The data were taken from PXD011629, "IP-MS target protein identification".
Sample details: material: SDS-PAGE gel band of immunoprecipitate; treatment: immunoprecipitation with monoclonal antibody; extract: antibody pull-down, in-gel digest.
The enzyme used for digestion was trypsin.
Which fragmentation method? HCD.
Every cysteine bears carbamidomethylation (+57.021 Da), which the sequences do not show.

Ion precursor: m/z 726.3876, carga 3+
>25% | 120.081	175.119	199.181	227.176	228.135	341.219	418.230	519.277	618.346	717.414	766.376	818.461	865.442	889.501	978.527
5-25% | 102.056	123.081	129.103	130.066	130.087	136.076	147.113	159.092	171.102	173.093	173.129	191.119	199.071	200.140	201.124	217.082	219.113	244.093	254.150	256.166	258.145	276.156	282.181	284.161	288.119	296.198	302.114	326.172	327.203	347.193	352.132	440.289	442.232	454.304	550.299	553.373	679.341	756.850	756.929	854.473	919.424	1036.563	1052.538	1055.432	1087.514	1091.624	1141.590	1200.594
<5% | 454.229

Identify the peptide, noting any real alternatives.
LINLVDWSEAFATVVTAAEK
Estimated confidence: high, 99%

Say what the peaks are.
immonium E at 102.056; immonium F at 120.081; y1-H2O at 129.103; y1-NH3 at 130.087; y1 at 147.113; immonium W at 159.092; internal AT at 173.093; internal TV-CO at 173.129; internal AF-CO at 191.119; internal SE-H2O at 199.071; a2 at 199.181; internal IN-CO at 200.140; internal TV at 201.124; internal SE at 217.082; internal AF at 219.113; b2 at 227.176; internal IN at 228.135; y2-H2O at 258.145; y2 at 276.156; internal SEA at 288.119; internal DW at 302.114; internal NLV at 327.203; b3 at 341.219; y3 at 347.193; y4 at 418.230; internal INLV at 440.289; internal NLVD at 442.232; b4 at 454.304; y5 at 519.277; b5 at 553.373; y6 at 618.346; y7 at 717.414; y8 at 818.461; b7 at 854.473; y9 at 889.501; y10 at 1036.563; b9-H2O at 1052.538; b10 at 1141.590

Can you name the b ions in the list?
b2, b3, b4, b5, b7 and b10.

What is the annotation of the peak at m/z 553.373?
m/z 553.373 is assigned as b5, that is, the first 5 residues (LINLV), charge 1+.

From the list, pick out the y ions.
y1, y2, y3, y4, y5, y6, y7, y8, y9 and y10.

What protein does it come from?
Origin recognition complex subunit 3 (ORC3, Q9UBD5, Homo sapiens), residues 642 to 661.